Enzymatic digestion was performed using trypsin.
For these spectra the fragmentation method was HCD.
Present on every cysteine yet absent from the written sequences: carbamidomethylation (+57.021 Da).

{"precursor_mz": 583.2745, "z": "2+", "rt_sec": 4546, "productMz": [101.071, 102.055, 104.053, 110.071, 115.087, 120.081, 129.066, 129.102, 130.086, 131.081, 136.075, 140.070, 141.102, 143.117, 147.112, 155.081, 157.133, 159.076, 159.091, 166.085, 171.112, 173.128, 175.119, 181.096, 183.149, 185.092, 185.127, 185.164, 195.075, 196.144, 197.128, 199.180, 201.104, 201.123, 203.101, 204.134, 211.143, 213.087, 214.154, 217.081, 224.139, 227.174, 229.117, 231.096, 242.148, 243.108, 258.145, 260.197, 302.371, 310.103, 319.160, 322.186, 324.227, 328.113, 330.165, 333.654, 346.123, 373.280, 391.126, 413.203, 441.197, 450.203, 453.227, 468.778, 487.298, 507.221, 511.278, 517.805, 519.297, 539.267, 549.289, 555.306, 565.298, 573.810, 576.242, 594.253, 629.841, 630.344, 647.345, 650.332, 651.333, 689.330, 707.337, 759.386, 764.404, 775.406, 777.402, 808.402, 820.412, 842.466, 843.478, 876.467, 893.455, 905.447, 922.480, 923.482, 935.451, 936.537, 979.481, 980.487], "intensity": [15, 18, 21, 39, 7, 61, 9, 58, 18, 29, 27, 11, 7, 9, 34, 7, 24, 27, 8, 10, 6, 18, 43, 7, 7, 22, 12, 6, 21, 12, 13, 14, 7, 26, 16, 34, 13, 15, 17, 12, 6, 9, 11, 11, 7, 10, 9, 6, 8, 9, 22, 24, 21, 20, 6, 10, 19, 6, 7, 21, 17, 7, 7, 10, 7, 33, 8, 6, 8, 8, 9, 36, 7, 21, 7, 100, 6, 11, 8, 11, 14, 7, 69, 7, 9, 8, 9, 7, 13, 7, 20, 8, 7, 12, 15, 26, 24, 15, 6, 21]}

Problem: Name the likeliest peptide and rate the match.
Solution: ETDLLSGMDGK
Estimated confidence: 0.99

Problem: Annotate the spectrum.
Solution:
mz,ion
102.055,a1
104.053,Imm-M
129.102,y1-18
130.086,y1-17
147.112,y1
203.101,a2
204.134,y2
213.087,b2-18
231.096,b2
258.145,LSG internal
319.160,y3
328.113,b3-18
330.165,TDL internal
346.123,b3
391.126,SGMD internal
441.197,b4-18
450.203,y4
507.221,y5
576.242,y6-18
594.253,y6
689.330,y7-18
707.337,y7
820.412,y8
935.451,y9

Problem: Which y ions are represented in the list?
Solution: y1, y2, y3, y4, y5, y6, y7, y8 and y9.

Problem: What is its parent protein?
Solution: Phospholipid-transporting ATPase ABCA1 (Abca1, P41233, Mus musculus), residues 1304 to 1314 (shared; other genes: 1).

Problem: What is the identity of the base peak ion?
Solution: m/z 594.253 represents y6, namely the last 6 residues (SGMDGK), charge 1+.